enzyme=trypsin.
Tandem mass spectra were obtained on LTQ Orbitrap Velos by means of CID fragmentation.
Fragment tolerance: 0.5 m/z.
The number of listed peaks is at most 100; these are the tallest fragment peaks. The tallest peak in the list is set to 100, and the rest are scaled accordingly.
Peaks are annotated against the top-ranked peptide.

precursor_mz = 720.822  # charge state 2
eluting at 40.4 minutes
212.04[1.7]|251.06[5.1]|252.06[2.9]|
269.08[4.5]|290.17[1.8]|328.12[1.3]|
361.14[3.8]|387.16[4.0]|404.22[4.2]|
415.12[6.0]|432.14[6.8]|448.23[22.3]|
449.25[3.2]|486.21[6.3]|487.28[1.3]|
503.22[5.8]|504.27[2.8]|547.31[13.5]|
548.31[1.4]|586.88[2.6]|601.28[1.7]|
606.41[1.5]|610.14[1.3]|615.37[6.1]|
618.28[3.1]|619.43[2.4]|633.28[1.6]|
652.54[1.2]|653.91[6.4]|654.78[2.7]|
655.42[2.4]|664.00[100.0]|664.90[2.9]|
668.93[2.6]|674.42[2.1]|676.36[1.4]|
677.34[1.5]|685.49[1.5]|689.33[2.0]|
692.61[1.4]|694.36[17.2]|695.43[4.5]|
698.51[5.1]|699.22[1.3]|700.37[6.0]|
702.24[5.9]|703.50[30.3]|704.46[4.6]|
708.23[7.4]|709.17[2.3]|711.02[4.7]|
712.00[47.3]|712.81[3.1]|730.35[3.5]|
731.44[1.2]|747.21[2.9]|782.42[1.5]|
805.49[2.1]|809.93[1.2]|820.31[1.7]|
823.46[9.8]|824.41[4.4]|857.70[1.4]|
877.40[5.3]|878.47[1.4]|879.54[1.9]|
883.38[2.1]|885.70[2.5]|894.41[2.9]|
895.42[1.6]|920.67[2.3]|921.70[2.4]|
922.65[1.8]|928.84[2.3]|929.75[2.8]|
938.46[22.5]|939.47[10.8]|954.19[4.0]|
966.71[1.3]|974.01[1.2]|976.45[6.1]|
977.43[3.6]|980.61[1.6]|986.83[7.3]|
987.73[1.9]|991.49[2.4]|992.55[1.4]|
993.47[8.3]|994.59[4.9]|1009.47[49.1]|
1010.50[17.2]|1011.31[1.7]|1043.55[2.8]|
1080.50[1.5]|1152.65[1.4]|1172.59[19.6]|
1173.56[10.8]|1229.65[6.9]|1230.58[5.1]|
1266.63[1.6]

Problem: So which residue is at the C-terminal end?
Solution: R (arginine).

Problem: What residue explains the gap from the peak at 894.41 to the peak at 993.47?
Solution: The interval measures 99.06 and matches valine (V), residue mass 99.07.

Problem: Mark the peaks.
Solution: 361.14 y3 | 448.23 y4 | 547.31 y5 | 694.36 y6 | 823.46 y7 | 938.46 y8 | 1009.47 y9 | 1172.59 y10 | 586.88 y10++ | 1229.65 y11 | 615.37 y11++ | 664.00 y12++ | 269.08 b3 | 432.14 b4 | 503.22 b5 | 618.28 b6 | 894.41 b8 | 993.47 b9 | 1080.50 b10 | 805.49 y7-H2O | 991.49 y9-H2O | 251.06 b3-H2O | 415.12 b4-NH3 | 486.21 b5-NH3 | 730.35 b7-NH3 | 877.40 b8-NH3 | 976.45 b9-NH3 | 404.22 a4 | 712.00 precursor-H2O++ | 449.25 y4 M+1 | 487.28 b5-NH3 M+1 | 548.31 y5 M+1 | 695.43 y6 M+1 | 731.44 b7-NH3 M+1 | 824.41 y7 M+1 | 878.47 b8-NH3 M+1 | 895.42 b8 M+1 | 939.47 y8 M+1 | 977.43 b9-NH3 M+1 | 994.59 b9 M+1 | 1010.50 y9 M+1 | 1173.56 y10 M+1 | 1230.58 y11 M+1

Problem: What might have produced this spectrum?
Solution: NPGYADEFVSADR (confident, 99%)